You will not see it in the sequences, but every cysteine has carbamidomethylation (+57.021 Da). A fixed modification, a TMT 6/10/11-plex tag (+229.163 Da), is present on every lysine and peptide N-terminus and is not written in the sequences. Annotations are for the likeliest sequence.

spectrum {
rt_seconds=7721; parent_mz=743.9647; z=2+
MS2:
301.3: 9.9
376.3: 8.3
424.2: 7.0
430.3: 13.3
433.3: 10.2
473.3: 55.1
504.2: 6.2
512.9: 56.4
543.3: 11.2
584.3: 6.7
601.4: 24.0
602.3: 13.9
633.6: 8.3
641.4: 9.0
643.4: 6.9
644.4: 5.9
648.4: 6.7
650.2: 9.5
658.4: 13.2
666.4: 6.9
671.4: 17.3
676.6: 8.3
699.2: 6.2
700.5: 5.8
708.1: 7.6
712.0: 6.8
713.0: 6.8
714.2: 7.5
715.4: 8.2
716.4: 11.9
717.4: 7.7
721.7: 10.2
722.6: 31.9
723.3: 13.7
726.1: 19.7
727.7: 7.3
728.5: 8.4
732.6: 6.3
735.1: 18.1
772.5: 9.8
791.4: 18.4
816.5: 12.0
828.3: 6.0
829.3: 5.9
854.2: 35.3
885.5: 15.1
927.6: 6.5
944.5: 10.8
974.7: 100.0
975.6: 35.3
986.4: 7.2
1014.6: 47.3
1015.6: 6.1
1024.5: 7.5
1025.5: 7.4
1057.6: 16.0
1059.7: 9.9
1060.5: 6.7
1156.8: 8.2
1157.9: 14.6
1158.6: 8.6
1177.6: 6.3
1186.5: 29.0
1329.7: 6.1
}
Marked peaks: 376.3 = y1, 473.3 = y2, 602.3 = y3, 715.4 = y4, 816.5 = y5, 944.5 = y6, 1057.6 = y7, 1156.8 = y8, 430.3 = b2, 543.3 = b3, 671.4 = b4, 772.5 = b5, 885.5 = b6, 1014.6 = b7, 584.3 = y3-H2O, 927.6 = y6-NH3, 643.4 = a4, 735.1 = prec-H2O(2+), 1015.6 = b7 M+1
Match: TVIQTLEPK (prob. 99%)
Formula: C62[13C]8H121N13[15N]2O19
Precursor error: -1.6 ppm
Explained intensity: 31%
Cleavages seen: 8 of 8
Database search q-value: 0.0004
Source protein: Protein Hook homolog 2 (Hook2, Q7TMK6)
Species: Mus musculus
Precursor neutral mass: 1485.915 Da

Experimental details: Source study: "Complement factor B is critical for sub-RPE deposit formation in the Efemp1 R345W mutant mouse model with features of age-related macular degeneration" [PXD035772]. Biological source: Mus musculus. The proteins underwent trypsin digestion. Measured on Orbitrap Fusion Lumos (CID). MS2 resolution: low (0.5 m/z tolerance).